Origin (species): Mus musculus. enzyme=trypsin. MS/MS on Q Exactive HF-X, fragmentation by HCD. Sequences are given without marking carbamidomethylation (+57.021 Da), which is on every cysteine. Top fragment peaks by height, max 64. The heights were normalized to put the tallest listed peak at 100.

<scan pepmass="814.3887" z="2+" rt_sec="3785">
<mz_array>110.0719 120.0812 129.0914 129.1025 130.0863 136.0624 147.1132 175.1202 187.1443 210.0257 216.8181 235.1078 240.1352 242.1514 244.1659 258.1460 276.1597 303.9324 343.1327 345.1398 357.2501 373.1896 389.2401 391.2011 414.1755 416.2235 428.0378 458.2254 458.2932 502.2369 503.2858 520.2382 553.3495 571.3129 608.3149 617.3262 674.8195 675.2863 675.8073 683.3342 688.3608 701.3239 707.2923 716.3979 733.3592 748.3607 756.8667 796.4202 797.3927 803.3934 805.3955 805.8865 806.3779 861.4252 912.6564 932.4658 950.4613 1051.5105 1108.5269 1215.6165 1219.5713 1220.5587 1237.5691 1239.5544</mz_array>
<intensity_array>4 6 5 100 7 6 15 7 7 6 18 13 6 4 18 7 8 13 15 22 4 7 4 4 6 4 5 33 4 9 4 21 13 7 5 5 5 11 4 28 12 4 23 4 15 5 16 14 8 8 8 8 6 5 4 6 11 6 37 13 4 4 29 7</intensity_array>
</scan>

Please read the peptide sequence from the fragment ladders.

Converting the precursor at m/z 814.3887 (2+) to neutral mass gives 1626.763 Da.

Series: y; read from: C-terminus; start: water plus a proton (19.018):
y1 147.1132: +128.0954 = K
y2 276.1597: +129.0465 = E
y3 389.2401: +113.0804 = L/I
y4 503.2858: +114.0457 = N
y5 617.3262: +114.0404 = N
y6 688.3608: +71.0346 = A
y7 803.3934: +115.0326 = D
y8 950.4613: +147.0679 = F
y9 1051.5105: +101.0492 = T
y10 1108.5269: +57.0164 = G
y11 1237.5691: +129.0422 = E
MH+ - last y ion: 390.20 = an unresolved gap

Starting from a proton (1.007), the b series reads from the N-terminus:
b 391.2011: +390.1938 = an unresolved gap
b 520.2382: +129.0371 = E

Reading, N- to C-terminus: [390.1938 Da]EGTFDANNLEK (unresolved stretches are given as masses). Mass does not tell L from I, so L stands for either.

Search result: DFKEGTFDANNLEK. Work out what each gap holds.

DFK accounts for the 390.1938 gap (calc. 390.190).
Peptide mass: 1626.753 Da (calculated).

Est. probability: 90%
Peak annotations: 120.0812 Imm-F, 129.1025 y1-H2O+, 130.0863 y1-NH3+, 147.1132 y1+, 235.1078 a2+, 258.1460 y2-H2O+, 276.1597 y2+, 373.1896 b3-H2O+, 389.2401 y3+, 391.2011 b3+, 502.2369 b4-H2O+, 503.2858 y4+, 520.2382 b4+, 617.3262 y5+, 674.8195 y12-NH3++, 683.3342 y12++, 688.3608 y6+, 748.3607 y13-NH3++, 756.8667 y13++, 803.3934 y7+, 932.4658 y8-H2O+, 950.4613 y8+, 1051.5105 y9+, 1108.5269 y10+, 1219.5713 y11-H2O+, 1220.5587 y11-NH3+, 1237.5691 y11+